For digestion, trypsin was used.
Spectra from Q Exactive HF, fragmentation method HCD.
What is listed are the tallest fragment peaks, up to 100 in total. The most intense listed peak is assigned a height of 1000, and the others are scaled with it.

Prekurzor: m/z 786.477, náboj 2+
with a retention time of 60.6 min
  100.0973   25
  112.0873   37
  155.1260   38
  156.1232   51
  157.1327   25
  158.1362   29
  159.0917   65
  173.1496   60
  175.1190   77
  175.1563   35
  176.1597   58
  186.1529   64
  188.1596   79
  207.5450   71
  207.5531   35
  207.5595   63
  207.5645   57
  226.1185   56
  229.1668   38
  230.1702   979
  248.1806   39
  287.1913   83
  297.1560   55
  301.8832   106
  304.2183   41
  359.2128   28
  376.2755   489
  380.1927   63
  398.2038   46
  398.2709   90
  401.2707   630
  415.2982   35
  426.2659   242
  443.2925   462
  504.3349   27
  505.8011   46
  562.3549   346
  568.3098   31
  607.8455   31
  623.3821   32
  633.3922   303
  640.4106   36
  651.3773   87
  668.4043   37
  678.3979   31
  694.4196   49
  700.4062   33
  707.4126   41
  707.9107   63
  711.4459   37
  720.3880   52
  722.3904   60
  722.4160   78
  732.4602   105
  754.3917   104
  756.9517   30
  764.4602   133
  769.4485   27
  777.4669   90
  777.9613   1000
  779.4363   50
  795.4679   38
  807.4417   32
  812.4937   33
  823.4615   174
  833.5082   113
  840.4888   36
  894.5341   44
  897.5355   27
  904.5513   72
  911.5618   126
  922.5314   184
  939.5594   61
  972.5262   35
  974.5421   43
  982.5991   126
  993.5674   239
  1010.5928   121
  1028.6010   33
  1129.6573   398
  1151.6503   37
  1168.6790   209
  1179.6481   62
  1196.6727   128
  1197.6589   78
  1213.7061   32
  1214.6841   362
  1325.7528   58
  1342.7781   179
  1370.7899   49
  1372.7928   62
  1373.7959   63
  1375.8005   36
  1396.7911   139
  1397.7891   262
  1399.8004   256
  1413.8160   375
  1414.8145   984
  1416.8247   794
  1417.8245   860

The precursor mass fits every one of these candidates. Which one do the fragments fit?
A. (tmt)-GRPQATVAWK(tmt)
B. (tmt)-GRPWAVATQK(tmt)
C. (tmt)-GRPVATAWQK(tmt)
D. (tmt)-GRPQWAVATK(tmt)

Answer: A
Matching b and y ions: 15 for A, 6 for B, 6 for C and 7 for D.

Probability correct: 99%
What each peak is: [(376.2755, "y1"), (562.3549, "y2"), (633.3922, "y3"), (732.4602, "y4"), (833.5082, "y5"), (904.5513, "y6"), (1129.6573, "y8"), (287.1913, "b1"), (443.2925, "b2"), (668.4043, "b4"), (840.4888, "b6"), (939.5594, "b7"), (1010.5928, "b8"), (505.8011, "b8++"), (1196.6727, "b9"), (426.2659, "b2-NH3"), (651.3773, "b4-NH3"), (722.4160, "b5-NH3"), (823.4615, "b6-NH3"), (922.5314, "b7-NH3"), (993.5674, "b8-NH3"), (1179.6481, "b9-NH3"), (415.2982, "a2"), (640.4106, "a4"), (812.4937, "a6"), (911.5618, "a7"), (982.5991, "a8"), (1168.6790, "a9"), (777.4669, "prec-H2O++"), (777.9613, "prec-NH3++"), (297.1560, "internal PQA"), (398.2038, "internal PQAT"), (568.3098, "internal PQATVA"), (112.0873, "R-NH3 immonium"), (159.0917, "W immonium"), (230.1702, "intact tag")]